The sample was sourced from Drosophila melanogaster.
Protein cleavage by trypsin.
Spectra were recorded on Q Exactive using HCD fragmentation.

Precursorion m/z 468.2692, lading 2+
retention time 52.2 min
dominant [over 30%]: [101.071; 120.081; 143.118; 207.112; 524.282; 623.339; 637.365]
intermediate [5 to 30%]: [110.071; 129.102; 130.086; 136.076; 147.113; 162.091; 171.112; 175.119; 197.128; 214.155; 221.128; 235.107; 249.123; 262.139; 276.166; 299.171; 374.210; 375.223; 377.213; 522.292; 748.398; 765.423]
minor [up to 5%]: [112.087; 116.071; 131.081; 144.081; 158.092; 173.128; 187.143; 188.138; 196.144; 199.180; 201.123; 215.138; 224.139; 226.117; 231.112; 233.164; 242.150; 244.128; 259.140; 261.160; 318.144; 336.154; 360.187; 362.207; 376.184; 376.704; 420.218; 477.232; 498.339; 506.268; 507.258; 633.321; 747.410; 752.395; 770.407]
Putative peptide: GLQLFTTR
ID confidence: near certain
Next best: nothing close
Mods: none
Molecular formula: C42H70N12O12
Theoretical neutral mass: 934.5236 Da
Matched intensity: 56%
Backbone bonds with an ion: 6 of 7
From protein: Protein piwi (piwi, Q9VKM1)
Position in protein: 150-157
Precursor neutral mass: 934.524 Da
What each peak is:
101.071,Imm-Q
112.087,Imm-R-NH3
120.081,Imm-F
143.118,a2
158.092,y1-NH3
171.112,b2
175.119,y1
214.155,LQ-CO internal
221.128,FT-CO internal
231.112,FT-H2O internal
233.164,LF-CO internal
242.150,LQ internal
249.123,FT internal
259.140,y2-NH3
261.160,LF internal
276.166,y2
299.171,b3
360.187,y3-NH3
362.207,LFT internal
374.210,y6-H2O 2+
377.213,y3
506.268,y4-H2O
507.258,y4-NH3
524.282,y4
637.365,y5
747.410,y6-H2O
748.398,y6-NH3
765.423,y6